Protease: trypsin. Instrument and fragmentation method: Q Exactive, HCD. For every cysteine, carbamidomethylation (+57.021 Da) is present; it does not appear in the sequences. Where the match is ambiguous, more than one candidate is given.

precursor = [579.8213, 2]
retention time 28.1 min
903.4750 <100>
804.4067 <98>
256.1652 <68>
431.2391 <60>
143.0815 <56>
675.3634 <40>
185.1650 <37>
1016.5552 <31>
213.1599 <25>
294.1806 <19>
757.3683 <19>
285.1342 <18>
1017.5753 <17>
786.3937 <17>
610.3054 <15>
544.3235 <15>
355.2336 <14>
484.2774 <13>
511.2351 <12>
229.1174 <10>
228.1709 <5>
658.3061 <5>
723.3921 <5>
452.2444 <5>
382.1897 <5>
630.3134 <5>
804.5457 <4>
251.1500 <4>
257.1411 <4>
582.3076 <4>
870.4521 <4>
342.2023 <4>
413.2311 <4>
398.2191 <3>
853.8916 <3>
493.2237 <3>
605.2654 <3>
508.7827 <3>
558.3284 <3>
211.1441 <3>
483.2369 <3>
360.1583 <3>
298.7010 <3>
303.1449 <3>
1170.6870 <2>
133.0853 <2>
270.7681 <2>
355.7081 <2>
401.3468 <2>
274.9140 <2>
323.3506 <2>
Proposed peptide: [Carbamyl]-VIVEMIHFK
Confidence: fairly confident
Molecular formula: C54H87N13O13S
Mass error: +1.2 ppm
Intensity explained: 85%
Cleavages seen: 7 of 8
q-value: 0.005
Protein match: Stanniocalcin-2 (Stc2, O88452)
Residues the ladder does not order: F8-K9
Labelled peaks:
- y2, 294.1806
- y3, 431.2391
- y4, 544.3235
- y5, 675.3634
- y6, 804.4067
- y7, 903.4750
- y7++, 452.2444
- y8, 1016.5552
- y8++, 508.7827
- b1, 143.0815
- b2, 256.1652
- b3, 355.2336
- b4, 484.2774
- y3-H2O, 413.2311
- y6-H2O, 786.3937
- a2, 228.1709
- int(IV-CO), 185.1650
- int(IV), 213.1599
- int(VE), 229.1174
- int(IH), 251.1500
- int(HF-CO), 257.1411
- int(HF), 285.1342
- int(IVE), 342.2023
- int(VEM), 360.1583
- int(MIH), 382.1897
- int(IHF), 398.2191
- int(EMIH), 511.2351